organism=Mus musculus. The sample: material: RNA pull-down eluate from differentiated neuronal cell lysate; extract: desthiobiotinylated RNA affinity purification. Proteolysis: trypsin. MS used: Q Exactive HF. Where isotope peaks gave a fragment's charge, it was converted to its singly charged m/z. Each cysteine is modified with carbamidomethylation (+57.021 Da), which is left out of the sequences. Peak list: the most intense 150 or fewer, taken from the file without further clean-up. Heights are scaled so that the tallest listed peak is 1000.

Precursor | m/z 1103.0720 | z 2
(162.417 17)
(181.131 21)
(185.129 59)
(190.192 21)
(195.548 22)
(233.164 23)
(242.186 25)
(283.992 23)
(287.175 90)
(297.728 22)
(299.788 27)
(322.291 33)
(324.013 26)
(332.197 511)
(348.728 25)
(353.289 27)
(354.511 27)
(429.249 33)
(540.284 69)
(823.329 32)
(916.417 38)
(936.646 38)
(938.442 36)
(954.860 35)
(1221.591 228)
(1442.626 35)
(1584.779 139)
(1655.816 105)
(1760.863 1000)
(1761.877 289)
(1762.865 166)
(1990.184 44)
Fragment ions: 1221.591 y14 | 1760.863 y19 | 185.129 b2 +AL | 332.197 b3 +F | 540.284 internal PPMTL | 1761.877 y19 isotope
Candidate: ALFLPPMTLPPHGPASGSSVAAS (prob. 0.60)
Measured neutral mass: 2204.129 Da